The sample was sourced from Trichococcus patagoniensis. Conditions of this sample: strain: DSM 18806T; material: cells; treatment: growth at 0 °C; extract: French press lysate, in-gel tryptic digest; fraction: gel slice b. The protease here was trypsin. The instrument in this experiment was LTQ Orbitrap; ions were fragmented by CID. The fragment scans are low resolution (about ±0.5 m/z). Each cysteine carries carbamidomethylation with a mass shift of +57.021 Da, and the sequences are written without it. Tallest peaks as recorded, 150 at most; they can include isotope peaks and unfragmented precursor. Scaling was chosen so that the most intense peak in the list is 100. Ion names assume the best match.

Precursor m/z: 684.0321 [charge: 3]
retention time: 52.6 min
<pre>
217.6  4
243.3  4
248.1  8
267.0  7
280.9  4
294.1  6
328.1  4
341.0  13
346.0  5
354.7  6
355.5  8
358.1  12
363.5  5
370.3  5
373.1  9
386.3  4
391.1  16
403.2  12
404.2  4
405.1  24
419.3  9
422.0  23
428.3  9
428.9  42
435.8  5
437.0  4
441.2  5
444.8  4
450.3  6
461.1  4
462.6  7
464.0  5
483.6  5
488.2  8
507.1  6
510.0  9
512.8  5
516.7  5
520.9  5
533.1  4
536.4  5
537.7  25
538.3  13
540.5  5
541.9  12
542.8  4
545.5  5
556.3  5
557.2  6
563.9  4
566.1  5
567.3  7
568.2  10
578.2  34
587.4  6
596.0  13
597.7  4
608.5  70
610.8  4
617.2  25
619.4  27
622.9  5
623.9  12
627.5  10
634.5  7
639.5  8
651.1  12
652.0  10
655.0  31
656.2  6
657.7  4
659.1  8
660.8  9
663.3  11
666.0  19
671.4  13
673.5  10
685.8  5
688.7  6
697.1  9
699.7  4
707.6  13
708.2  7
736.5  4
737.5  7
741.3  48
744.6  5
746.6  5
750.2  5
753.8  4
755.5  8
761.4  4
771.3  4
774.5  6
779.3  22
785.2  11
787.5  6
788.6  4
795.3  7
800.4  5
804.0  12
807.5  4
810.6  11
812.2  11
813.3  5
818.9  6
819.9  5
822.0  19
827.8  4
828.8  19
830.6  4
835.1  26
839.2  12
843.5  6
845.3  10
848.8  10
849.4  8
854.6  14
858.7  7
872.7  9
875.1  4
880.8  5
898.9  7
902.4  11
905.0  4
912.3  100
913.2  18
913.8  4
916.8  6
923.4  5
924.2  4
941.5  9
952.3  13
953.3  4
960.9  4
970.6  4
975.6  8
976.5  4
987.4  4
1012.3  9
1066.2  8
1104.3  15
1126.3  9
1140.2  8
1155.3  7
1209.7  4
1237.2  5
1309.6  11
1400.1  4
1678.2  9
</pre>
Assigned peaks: 578.2 y5, 741.3 y6, 812.2 y7, 975.6 y8, 488.2 y8 2+, 537.7 y9 2+, 619.4 y10 2+, 912.3 y15 2+, 1309.6 b11, 655.0 b11 2+, 813.3 y7 13C
Peptide candidates:
1. LIPQVVYYVYAYGQM(ox)VK (prob. 0.99)
Elemental formula: C99H148N20O25S
Intensity explained: 21%
Bond coverage: 7 of 16
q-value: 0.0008
Organism: Trichococcus patagoniensis
Observed mass: 2049.074 Da